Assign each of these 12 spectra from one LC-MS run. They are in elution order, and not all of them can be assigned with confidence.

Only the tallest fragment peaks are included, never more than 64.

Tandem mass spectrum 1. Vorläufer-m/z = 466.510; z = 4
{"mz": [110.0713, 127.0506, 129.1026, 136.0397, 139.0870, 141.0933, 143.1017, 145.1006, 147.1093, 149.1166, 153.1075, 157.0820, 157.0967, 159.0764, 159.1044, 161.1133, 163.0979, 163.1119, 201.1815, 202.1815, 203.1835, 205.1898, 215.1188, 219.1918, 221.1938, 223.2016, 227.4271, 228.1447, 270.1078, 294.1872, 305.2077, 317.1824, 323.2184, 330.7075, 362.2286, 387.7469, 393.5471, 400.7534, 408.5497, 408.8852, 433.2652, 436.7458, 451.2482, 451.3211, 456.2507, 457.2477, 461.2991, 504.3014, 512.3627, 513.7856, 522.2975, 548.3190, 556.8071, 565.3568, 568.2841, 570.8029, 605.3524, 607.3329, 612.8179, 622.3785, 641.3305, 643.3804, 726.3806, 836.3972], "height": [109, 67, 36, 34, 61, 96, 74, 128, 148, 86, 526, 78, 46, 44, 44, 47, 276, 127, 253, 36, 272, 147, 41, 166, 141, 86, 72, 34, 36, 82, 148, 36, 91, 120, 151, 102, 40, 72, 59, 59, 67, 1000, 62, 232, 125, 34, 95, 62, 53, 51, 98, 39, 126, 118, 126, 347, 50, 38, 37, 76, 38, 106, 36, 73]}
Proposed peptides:
  [+304.2054]-GAARPN[+0.9840]GPNTGNK[+304.2054] - 0.98
Measured neutral mass: 1862.011 Da
Fragment assignments: int(PN[+0.9840]G) (270.11), b4^2 (330.71), b1 (362.23), b2 (433.27), b6^2 (436.75), y1 (451.32), b7-H2O^2 (456.25), b3 (504.30), b8^2 (513.79), y2 (565.36), b9^2 (570.80), y3-NH3 (605.35), b10-NH3^2 (612.82), y3 (622.38), b11-NH3^2 (641.33), b4-NH3 (643.38)

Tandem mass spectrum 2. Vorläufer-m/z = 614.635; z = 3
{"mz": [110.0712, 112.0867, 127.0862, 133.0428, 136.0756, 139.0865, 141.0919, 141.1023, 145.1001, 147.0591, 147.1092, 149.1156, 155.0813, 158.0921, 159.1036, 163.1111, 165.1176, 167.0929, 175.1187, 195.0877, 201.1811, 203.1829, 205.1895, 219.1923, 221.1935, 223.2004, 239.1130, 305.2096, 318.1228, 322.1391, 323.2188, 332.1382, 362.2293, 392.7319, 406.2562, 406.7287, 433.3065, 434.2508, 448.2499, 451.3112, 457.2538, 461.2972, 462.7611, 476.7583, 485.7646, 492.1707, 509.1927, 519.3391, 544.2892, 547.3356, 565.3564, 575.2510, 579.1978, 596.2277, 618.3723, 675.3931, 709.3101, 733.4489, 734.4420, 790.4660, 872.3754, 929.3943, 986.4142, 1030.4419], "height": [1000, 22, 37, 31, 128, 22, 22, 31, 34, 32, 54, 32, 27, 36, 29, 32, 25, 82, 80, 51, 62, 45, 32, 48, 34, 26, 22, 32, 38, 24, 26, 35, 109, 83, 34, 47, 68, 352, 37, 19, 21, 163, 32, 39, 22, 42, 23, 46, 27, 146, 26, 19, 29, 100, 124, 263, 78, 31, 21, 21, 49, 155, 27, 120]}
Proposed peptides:
  [+304.2054]-ELAGHTGYLSC[+57.0215]C[+71.0371]R - 0.90
Measured neutral mass: 1840.883 Da
Fragment assignments: imm H (110.07), imm R-NH3 (112.09), imm C(cam) (133.04), imm Y (136.08), y1-NH3 (158.09), int(GH-CO) (167.09), y1 (175.12), int(GH) (195.09), int(HT) (239.11), intact tag (305.21), int(TGY) (322.14), y2-NH3 (332.14), a1 (406.26), b5^2 (406.73), b1 (434.25), b6-H2O^2 (448.25), b6^2 (457.25), b7-H2O^2 (476.76), b7^2 (485.76), y3-NH3 (492.17), y3 (509.19), a2 (519.34), b2 (547.34), y9-H2O^2 (575.25), y4-NH3 (579.20), y4 (596.23), b3 (618.37), b4 (675.39), y5 (709.31), y6 (872.38), y7 (929.39), y8 (1030.44)

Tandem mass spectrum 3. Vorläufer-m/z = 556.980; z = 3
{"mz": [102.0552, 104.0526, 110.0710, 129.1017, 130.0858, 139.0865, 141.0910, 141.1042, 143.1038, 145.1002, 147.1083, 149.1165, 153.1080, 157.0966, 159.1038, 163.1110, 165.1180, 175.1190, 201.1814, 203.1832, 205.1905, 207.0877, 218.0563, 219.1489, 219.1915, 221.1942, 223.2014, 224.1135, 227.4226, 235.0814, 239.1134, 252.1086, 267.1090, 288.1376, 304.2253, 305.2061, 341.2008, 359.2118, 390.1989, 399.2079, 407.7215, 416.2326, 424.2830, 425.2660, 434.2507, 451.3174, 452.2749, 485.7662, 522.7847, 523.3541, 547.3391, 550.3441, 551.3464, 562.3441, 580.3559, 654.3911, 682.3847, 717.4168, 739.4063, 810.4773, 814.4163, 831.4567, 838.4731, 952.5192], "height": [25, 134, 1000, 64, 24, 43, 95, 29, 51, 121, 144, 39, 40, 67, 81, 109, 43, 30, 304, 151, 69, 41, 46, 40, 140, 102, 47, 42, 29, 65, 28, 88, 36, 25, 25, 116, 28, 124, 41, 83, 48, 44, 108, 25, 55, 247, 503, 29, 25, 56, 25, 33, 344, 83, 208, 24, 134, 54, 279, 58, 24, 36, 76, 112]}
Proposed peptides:
  [+304.2054]-FVMGVNHEK[+304.2054] - 0.99
Measured neutral mass: 1667.918 Da
Termini: one end was not made by the enzyme
Fragment assignments: imm E (102.06), imm M (104.05), imm H (110.07), int(GV-CO) (129.10), int(GV) (157.10), int(NH-CO) (224.11), int(HE-CO) (239.11), int(NH) (252.11), int(HE) (267.11), int(VMG) (288.14), y3^2 (359.21), y4-NH3^2 (407.72), y4^2 (416.23), a1 (424.28), y1 (451.32), b1 (452.27), y6-NH3^2 (485.77), a2 (523.35), b2 (551.35), y2-H2O (562.34), y2 (580.36), a3 (654.39), b3 (682.38), y3 (717.42), b4 (739.41), a5 (810.48), y4 (831.46), b5 (838.47), b6 (952.52)

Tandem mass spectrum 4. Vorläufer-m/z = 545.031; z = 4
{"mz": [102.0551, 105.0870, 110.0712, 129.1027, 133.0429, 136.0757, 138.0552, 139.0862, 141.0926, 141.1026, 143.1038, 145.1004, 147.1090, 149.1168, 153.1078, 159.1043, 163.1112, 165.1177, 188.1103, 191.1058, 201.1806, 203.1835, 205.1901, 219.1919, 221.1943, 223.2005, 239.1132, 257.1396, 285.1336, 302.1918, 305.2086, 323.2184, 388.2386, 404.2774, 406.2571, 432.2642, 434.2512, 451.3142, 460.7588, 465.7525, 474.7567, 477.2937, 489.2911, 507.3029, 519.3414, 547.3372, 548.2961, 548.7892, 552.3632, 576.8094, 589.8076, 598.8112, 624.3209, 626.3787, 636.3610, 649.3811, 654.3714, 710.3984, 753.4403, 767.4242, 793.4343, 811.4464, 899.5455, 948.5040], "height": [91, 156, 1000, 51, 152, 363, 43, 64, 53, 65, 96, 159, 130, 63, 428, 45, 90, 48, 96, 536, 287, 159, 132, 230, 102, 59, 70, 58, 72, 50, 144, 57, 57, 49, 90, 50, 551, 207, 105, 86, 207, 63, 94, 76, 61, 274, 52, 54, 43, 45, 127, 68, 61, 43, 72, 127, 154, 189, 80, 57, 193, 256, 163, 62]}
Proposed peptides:
  [+304.2054]-EIYTHFTC[+57.0215]ATD[-18.0106]TK[+304.2054] - 0.50
  [+304.2054]-EIYTHFT[-18.0106]C[+57.0215]ATDTK[+304.2054] - 0.25
  [+304.2054]-EIYTHFTC[+57.0215]AT[-18.0106]DTK[+304.2054] - 0.15
  something unlisted - 0.10
Too few site-determining ions to place the modification firmly.
Measured neutral mass: 2176.095 Da
Fragment assignments under the best match: imm E (102.06), imm H (110.07), imm C(cam) (133.04), imm Y (136.08), int(TH) (239.11), int(HF-CO) (257.14), int(HF) (285.13), intact tag (305.21), a1 (406.26), b1 (434.25), y1 (451.31), b5-H2O^2 (465.75), b5^2 (474.76), a2 (519.34), b2 (547.34), b6^2 (548.30), y2 (552.36), b7-H2O^2 (589.81), b7^2 (598.81), y3 (649.38), b3 (710.40), b4-H2O (793.43), b4 (811.45), b5 (948.50)

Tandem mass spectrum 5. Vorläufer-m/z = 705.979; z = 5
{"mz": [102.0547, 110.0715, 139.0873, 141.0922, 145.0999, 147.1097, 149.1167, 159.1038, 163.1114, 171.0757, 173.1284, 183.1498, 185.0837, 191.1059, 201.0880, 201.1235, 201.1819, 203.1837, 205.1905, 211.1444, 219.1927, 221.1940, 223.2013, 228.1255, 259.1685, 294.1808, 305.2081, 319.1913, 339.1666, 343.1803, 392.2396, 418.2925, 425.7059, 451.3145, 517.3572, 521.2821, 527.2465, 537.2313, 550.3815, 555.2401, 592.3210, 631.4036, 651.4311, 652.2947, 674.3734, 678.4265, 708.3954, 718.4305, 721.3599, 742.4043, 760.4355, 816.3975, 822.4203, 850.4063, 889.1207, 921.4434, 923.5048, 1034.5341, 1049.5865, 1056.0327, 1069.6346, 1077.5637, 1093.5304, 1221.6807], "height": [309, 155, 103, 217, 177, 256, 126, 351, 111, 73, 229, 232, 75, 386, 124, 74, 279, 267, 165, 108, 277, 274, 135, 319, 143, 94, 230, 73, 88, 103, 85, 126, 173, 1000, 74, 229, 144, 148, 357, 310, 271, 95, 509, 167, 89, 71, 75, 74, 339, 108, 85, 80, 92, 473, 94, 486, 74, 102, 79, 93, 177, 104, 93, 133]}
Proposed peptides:
  [+304.2054]-SEAEEAITSFN[+0.9840]GHK[+304.2054]PPGSSEPITVK[+304.2054] - 0.90
Measured neutral mass: 3524.859 Da
Fragment assignments: imm E (102.05), imm H (110.07), intact tag (305.21), b1 (392.24), y1 (451.31), b2 (521.28), y2 (550.38), int(PPGSSE) (555.24), b3 (592.32), y3 (651.43), y11^2 (708.40), b4 (721.36), int(N[+0.9840]GHK[+304.2054]) (742.40), b5 (850.41), b20^3 (889.12), b6 (921.44), b7 (1034.53), b14^2 (1056.03), y9 (1221.68)

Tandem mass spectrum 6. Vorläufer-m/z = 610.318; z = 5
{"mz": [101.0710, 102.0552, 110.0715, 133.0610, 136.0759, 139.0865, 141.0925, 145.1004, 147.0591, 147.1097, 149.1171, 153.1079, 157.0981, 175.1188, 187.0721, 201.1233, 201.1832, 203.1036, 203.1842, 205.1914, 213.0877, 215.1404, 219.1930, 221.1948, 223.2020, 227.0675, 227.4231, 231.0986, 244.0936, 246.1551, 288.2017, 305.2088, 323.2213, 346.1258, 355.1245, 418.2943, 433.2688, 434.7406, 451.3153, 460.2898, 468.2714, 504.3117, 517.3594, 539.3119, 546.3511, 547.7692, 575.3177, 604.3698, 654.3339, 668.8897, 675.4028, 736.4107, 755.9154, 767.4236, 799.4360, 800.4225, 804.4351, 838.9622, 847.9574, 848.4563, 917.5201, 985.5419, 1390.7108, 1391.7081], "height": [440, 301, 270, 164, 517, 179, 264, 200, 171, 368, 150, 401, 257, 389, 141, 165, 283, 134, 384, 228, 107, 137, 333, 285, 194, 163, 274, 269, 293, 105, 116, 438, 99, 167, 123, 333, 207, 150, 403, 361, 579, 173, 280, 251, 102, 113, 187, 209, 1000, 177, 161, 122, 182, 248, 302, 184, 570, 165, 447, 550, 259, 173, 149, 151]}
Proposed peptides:
  [+304.2054]-YADLTEDQLPSC[+71.0371]ESLK[+304.2054]DTIAR - 0.90
Measured neutral mass: 3046.554 Da
Fragment assignments: imm Q (101.07), imm E (102.06), imm Y (136.08), y1 (175.12), y2 (246.16), int(TED) (346.13), y4 (460.29), b1 (468.27), y6^2 (504.31), b2 (539.31), y5 (575.32), y8^2 (604.37), b3 (654.33), y9^2 (668.89), y10^2 (755.92), b4 (767.42), y11^2 (799.44), y12-H2O^2 (838.96), y12^2 (847.96), y12^2 M+1 (848.46)

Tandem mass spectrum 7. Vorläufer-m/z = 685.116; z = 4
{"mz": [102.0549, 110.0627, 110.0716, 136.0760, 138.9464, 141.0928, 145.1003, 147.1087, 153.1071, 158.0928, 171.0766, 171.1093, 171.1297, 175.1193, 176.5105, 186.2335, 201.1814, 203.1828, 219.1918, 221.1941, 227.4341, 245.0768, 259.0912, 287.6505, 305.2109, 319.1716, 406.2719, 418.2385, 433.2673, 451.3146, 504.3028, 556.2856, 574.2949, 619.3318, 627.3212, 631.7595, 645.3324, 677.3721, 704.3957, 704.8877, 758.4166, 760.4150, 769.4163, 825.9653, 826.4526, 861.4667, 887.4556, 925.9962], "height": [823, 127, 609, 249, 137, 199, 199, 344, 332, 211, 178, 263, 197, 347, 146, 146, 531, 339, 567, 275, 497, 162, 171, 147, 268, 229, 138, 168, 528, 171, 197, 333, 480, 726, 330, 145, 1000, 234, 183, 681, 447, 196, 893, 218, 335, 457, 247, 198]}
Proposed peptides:
  [+304.2054]-QADLEK[+304.2054]DELAEELAS[-18.0106]SVSGR - 0.45
  [+304.2054]-QADLEK[+304.2054]DELAEELASS[-18.0106]VSGR - 0.45
Too few site-determining ions to place the modification firmly.
Species: Capra hircus
Measured neutral mass: 2736.435 Da
Fragment assignments under the best match: imm E (102.05), y1-NH3 (158.09), y1 (175.12), int(DE) (245.08), int(EE) (259.09), y6^2 (287.65), intact tag (305.21), y3 (319.17), y4 (418.24), b1 (433.27), b2 (504.30), y6-H2O (556.29), y6 (574.29), b3 (619.33), y7-H2O (627.32), y7 (645.33), int(EK[+304.2054]D) (677.37), b7^2 (704.89), y8 (758.42), b8-H2O^2 (760.42), b8^2 (769.42), b9^2 (825.97), b5 (861.47), y9 (887.46), b11^2 (926.00)

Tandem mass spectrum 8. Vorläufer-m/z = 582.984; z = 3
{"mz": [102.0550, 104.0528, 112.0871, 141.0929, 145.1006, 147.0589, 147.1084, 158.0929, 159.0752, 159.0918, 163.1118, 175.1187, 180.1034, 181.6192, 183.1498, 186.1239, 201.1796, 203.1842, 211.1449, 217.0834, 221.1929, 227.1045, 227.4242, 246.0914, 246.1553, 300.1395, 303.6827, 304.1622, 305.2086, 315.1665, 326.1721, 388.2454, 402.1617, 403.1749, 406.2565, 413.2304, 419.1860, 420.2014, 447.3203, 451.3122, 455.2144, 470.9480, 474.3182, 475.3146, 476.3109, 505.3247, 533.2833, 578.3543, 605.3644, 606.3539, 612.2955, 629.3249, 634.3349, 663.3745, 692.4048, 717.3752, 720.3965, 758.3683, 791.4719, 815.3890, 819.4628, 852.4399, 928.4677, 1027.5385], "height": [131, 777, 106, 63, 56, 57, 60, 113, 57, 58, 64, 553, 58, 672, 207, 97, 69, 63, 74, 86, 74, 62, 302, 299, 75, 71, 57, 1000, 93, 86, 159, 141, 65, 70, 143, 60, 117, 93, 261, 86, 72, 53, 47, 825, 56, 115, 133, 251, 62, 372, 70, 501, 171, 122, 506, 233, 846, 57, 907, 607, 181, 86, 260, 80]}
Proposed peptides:
  [+304.2054]-IM[+57.0215]NVIGEPIDER - 0.25
  something unlisted - 0.75
Measured neutral mass: 1745.930 Da
Fragment assignments: imm E (102.06), imm M (104.05), imm R-NH3 (112.09), y1-NH3 (158.09), y1 (175.12), int(PI-CO) (183.15), int(PI) (211.14), y2 (304.16), y5^2 (315.17), int(PID) (326.17), y3-NH3 (402.16), y3 (419.19), int(EPID) (455.21), a2 (578.35), b2 (606.35), y5-NH3 (612.30), y5 (629.32), a3 (692.40), b3 (720.40), y6 (758.37), a4 (791.47), y7 (815.39), b4 (819.46), y8 (928.47), y9 (1027.54)

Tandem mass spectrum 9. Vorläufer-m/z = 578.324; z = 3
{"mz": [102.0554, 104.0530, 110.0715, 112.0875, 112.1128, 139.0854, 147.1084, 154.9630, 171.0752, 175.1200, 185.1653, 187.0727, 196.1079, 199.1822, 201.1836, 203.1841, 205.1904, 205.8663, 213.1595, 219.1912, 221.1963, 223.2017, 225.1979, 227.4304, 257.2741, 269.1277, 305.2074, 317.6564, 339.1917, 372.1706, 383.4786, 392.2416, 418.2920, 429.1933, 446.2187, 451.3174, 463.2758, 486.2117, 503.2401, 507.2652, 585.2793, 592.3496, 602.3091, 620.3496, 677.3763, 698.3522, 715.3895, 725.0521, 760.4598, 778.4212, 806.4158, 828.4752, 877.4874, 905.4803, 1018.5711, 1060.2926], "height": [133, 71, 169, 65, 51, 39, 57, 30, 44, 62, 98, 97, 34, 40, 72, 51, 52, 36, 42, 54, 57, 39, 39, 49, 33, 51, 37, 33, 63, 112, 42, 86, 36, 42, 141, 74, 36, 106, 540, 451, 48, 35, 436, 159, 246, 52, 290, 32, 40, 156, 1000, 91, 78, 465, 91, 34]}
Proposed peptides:
  [+304.2054]-SDIGEVILVGGMT[-18.0106]R - 0.90
Measured neutral mass: 1731.950 Da
Fragment assignments: imm E (102.06), imm M (104.05), imm R-NH3 (112.09), y1 (175.12), int(VI-CO) (185.17), int(GE) (187.07), int(VI) (213.16), y3-NH3 (372.17), b1 (392.24), y4-NH3 (429.19), y4 (446.22), y5-NH3 (486.21), y5 (503.24), b2 (507.27), y6-NH3 (585.28), a3 (592.35), y6 (602.31), b3 (620.35), b4 (677.38), y7-NH3 (698.35), y7 (715.39), a5 (778.42), b5 (806.42), y8 (828.48), a6 (877.49), b6 (905.48), b7 (1018.57)

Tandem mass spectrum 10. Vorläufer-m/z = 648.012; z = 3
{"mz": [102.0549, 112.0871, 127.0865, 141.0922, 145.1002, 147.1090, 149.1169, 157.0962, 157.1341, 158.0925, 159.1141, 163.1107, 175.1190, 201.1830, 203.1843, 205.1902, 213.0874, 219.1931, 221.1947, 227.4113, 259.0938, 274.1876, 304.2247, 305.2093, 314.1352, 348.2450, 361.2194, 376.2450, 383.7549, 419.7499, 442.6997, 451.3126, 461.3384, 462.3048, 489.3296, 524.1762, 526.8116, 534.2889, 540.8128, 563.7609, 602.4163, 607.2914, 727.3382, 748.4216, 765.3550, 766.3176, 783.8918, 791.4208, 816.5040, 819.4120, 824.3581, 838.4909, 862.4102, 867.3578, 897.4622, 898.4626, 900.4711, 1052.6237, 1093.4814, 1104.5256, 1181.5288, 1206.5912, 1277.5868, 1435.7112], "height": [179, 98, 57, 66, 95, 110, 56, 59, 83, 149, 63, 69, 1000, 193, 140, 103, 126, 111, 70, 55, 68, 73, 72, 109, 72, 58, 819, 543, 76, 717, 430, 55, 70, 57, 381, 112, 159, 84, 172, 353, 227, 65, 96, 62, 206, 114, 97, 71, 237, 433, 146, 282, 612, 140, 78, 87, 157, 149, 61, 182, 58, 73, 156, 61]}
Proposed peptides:
  [+304.2054]-AILVDLEPGTMDSVR + a sodium ion in place of a proton (+21.982 Da) (site open) - 0.90
Measured neutral mass: 1941.014 Da
Fragment assignments: imm E (102.05), imm R-NH3 (112.09), y1-NH3 (158.09), y1 (175.12), y2 (274.19), intact tag (305.21), y3 (361.22), b1 (376.25), a2 (461.34), b2 (489.33), b3 (602.42), y5 (607.29), y13^2 (727.34), y7 (765.36), y14^2 (783.89), b5 (838.49), y8 (862.41), y10 (1104.53), y13-H2O (1435.71)

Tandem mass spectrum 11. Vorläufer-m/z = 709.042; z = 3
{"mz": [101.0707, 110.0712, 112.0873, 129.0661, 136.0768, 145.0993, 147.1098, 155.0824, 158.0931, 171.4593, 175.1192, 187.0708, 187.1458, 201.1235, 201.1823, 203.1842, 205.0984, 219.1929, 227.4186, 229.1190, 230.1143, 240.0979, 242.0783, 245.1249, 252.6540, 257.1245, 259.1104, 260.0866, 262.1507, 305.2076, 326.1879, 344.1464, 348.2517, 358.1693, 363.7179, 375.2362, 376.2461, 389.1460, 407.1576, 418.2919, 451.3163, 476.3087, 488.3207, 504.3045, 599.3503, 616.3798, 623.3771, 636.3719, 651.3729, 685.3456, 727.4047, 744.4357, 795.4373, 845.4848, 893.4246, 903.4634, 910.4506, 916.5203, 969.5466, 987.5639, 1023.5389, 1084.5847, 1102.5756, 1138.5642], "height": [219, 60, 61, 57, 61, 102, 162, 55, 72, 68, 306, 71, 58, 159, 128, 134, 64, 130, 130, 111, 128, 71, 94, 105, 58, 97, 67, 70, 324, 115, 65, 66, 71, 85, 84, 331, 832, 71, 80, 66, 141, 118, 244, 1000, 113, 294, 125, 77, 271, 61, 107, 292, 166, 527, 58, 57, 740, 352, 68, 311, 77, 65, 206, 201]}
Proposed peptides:
  [+304.2054]-AQFGSDLDAATQQLLSR - 0.99
Measured neutral mass: 2124.104 Da
Termini: one end was not made by the enzyme
Fragment assignments: imm Q (101.07), imm R-NH3 (112.09), y1-NH3 (158.09), y1 (175.12), int(DA) (187.07), int(LS) (201.12), int(FG) (205.10), int(DL) (229.12), int(TQ) (230.11), int(GSD-H2O) (242.08), y2-NH3 (245.12), int(QQ) (257.12), int(GSD) (260.09), y2 (262.15), int(DLD) (344.15), a1 (348.25), int(TQQ) (358.17), y6-H2O^2 (363.72), y3 (375.24), b1 (376.25), int(FGSD) (407.16), a2 (476.31), y4 (488.32), b2 (504.30), y5-NH3 (599.35), y5 (616.38), a3 (623.38), b3 (651.37), y6-NH3 (727.40), y6 (744.44), b5 (795.44), y7 (845.48), b6-NH3 (893.42), b6 (910.45), y8 (916.52), y9-H2O (969.55), y9 (987.56), b7 (1023.54), y10-H2O (1084.58), y10 (1102.58), b8 (1138.56)

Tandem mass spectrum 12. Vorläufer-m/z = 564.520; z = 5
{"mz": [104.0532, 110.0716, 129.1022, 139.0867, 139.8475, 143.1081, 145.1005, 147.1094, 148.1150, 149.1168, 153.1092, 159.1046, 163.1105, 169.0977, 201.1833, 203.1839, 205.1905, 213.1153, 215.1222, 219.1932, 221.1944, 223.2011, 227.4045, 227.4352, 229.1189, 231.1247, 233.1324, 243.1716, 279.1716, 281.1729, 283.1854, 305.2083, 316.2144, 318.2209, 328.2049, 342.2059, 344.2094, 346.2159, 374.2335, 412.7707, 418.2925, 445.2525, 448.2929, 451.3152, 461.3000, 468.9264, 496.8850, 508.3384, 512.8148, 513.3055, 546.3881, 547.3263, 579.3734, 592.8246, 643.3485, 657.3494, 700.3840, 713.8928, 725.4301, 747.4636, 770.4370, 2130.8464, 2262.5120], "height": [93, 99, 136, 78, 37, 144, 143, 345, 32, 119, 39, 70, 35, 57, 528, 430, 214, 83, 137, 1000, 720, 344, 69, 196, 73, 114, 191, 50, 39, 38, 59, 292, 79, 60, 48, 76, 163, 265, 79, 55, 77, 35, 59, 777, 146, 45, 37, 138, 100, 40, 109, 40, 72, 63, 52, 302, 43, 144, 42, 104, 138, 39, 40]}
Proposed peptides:
  [+304.2054]-SK[+304.2054]AEC[+57.0215]EILMMVGLPAAGK[+304.2054] picked at isotope +1 - 0.99
Species: Capra hircus
Measured neutral mass: 2817.564 Da (M+1 peak)
Fragment assignments: imm M (104.05), y5^2 (374.23), b2^2 (412.77), b3^2 (448.29), y1 (451.32), y2 (508.34), b4^2 (512.81), y3 (579.37), b5^2 (592.82), b6^2 (657.35), b7^2 (713.89), y5 (747.46), b8^2 (770.44)

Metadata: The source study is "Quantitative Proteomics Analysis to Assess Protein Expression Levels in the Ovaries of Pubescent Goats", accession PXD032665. Sample origin: Capra hircus. Conditions of this sample: strain: Anhui white goat; material: ovary; itraq mix: prepubertal and pubertal ovaries. The digesting enzyme was trypsin. The spectra were recorded on Q Exactive HF.